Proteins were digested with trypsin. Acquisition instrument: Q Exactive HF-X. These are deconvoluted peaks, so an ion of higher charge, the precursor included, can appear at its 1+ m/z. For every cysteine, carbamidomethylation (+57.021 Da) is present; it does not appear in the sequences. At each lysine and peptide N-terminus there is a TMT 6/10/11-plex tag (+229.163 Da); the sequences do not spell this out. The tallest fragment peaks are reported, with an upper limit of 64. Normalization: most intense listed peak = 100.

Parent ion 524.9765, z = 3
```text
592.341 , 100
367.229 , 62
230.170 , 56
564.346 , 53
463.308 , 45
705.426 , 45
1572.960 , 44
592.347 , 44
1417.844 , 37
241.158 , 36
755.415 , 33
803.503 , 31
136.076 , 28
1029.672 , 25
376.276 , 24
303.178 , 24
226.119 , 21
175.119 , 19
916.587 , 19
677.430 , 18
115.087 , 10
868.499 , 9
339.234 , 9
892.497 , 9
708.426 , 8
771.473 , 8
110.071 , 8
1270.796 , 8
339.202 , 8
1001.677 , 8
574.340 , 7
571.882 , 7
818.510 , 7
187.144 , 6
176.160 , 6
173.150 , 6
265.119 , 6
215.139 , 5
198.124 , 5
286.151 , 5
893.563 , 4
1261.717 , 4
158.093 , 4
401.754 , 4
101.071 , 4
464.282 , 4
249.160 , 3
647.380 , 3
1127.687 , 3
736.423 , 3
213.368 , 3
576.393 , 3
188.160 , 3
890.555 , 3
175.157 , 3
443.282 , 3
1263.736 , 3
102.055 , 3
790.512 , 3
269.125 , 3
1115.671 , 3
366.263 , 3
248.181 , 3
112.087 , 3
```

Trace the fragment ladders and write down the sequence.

The precursor at m/z 524.9765, charge 3+, has a neutral mass of 1571.908 Da.

y series from the C-terminal end, starting value H2O + H+ (19.018):
y1 376.276: +357.258 = K(+229.16)
y2 463.308: +87.032 = S
y3 592.347: +129.039 = E
y4 755.415: +163.068 = Y
y5 868.499: +113.084 = L/I
From the final y ion to the full peptide (MH+): 704.42 = unidentified residues

Take a proton (1.007) as the start and read the b series from the N-terminus:
b1 367.229: +366.222 = H with the terminal +229.16
b2 464.282: +97.053 = P
b3 592.341: +128.059 = Q
b4 705.426: +113.085 = L/I
b5 818.510: +113.084 = L/I

Calculated mass 1571.908 Da; matched peptide HPQLLYESK. The masses do not tell L from I, so that choice is not read from the ladders.

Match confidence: 99%
Peak assignments: b3 592.341; b1 367.229; cleaved tag 230.170; a3 564.346; y2 463.308; b4 705.426; y3 592.347; y4 755.415; immonium Y 136.076; y1 376.276; int PQ 226.119; a4 677.430; y5 868.499; a1 339.234; immonium H 110.071; int PQL 339.202; y3-H2O 574.340; b5 818.510; int PQ-CO 198.124; immonium Q 101.071; b2 464.282; immonium E 102.055; a5 790.512